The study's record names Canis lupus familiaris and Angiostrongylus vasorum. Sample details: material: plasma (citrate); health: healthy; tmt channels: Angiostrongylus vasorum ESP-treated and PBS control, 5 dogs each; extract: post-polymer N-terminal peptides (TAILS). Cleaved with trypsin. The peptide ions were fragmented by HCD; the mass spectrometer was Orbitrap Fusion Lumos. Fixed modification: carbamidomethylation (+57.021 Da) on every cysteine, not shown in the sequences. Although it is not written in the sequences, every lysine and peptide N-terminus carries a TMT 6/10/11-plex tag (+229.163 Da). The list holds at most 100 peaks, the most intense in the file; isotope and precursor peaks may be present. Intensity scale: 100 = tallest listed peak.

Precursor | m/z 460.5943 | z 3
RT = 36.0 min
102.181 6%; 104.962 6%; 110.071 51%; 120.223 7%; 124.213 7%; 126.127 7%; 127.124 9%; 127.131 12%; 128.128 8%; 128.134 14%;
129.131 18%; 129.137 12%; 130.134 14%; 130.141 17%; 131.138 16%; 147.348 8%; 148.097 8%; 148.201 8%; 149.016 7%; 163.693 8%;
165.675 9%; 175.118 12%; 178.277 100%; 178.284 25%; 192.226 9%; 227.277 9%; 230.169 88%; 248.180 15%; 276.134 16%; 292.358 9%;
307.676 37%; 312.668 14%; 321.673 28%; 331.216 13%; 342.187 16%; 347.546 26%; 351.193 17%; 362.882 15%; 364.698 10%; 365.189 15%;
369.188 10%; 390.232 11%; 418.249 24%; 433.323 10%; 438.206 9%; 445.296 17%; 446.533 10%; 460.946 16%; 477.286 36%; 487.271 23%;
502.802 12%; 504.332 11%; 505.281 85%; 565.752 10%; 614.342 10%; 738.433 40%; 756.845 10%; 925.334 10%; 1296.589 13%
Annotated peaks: 230.169 tag ion, 505.281 b(3), 110.071 H immonium, 738.433 y(4), 477.286 a(3), 321.673 b(4)(2+), 418.249 b(2), 487.271 b(3)-18, 129.131 reporter, 130.141 reporter, 131.138 reporter, 276.134 y(2)-18, 365.189 b(5)(2+), 128.134 reporter, 312.668 b(4)-18(2+), 130.134 reporter, 331.216 b(1), 129.137 reporter, 127.131 reporter, 127.124 reporter, 128.128 reporter, 126.127 reporter
Potential peptides:
  TSSHSKQF (prob. 98%)
Modified residues: only the fixed ones
Chemical formula: C55[13C]8H100N14[15N]2O18
Calculated monoisotopic mass: 1378.7611 Da
Explained intensity: 51%
Backbone bonds with an ion: 5 of 7
Measured neutral mass: 1378.761 Da
Specificity: one end was not made by the enzyme